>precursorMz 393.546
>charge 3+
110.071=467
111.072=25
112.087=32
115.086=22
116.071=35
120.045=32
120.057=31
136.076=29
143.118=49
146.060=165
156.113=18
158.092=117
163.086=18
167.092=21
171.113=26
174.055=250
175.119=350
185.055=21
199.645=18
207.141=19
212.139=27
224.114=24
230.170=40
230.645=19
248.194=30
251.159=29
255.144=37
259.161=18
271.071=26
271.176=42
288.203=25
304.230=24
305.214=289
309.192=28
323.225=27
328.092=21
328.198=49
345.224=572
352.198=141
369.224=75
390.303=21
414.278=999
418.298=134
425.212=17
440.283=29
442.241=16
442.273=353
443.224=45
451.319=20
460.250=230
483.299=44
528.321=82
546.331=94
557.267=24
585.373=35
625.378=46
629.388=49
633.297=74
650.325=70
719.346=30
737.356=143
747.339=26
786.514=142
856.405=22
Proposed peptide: (+304.21)-HSW(+3.99)DGLR
P(correct): 0.90
Modifications: a TMTpro tag on the N-terminus and oxidation to kynurenine on W3; Elemental formula: C45[13C]7H80N14[15N]2O15; Protein: Dipeptidyl peptidase 9 (Dpp9, Q8BVG4)
Peak labels: 110.071 immonium H | 112.087 immonium R-NH3 | 143.118 int. GL-CO | 158.092 y_1-NH3 | 171.113 int. GL | 175.119 y_1 | 271.176 y_2-NH3 | 288.203 y_2 | 305.214 whole tag | 328.198 y_3-NH3 | 345.224 y_3 | 414.278 a_1 | 442.241 y_4-H2O | 442.273 b_1 | 443.224 y_4-NH3 | 460.250 y_4 | 633.297 y_5-NH3 | 650.325 y_5 | 719.346 y_6-H2O | 737.356 y_6

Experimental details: The material is from Mus musculus. Sample conditions: strain: C57BL/6J; genotype: wild type; mixed in run: ages 6, 15, 24 and 30 months. Protease: trypsin. Tandem mass spectra were obtained on Orbitrap Fusion Lumos.